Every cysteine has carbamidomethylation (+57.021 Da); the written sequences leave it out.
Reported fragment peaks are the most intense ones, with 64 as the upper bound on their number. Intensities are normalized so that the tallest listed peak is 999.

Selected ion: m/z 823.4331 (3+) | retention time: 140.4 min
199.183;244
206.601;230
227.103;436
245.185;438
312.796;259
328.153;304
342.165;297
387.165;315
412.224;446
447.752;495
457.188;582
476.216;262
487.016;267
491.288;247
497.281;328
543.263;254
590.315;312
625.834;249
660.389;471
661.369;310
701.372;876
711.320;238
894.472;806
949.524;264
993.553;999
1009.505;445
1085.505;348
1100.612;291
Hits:
1) GHAAPILYAVWAEAGFLPETELL (90%)
Formula: C118H174N26O32
Theoretical neutral mass: 2467.2787 Da
Mass error: -0.5 ppm
Cleavages seen: 8 of 22
Protein: Transketolase (Tkt, G3GUU5)
Species: Cricetulus griseus
Precursor neutral mass: 2467.277 Da
Termini: one end was not made by the enzyme
Peak identities:
- 227.10: int. PE
- 245.19: y2
- 387.17: int. WAE
- 412.22: b8(2+)
- 447.75: b9(2+)
- 497.28: b10(2+)
- 590.32: b11(2+)
- 625.83: b12(2+)
- 660.39: b7
- 701.37: y6
- 894.47: b9
- 993.55: b10

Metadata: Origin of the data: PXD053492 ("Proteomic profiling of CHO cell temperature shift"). Origin (species): Cricetulus griseus. The sample: strain: CHO-K1 (monoclonal antibody producing); material: cells; medium: SFM-II; treatment: 37 °C (no shift). The proteins had been digested by trypsin. Data were collected with HCD fragmentation on Orbitrap Eclipse.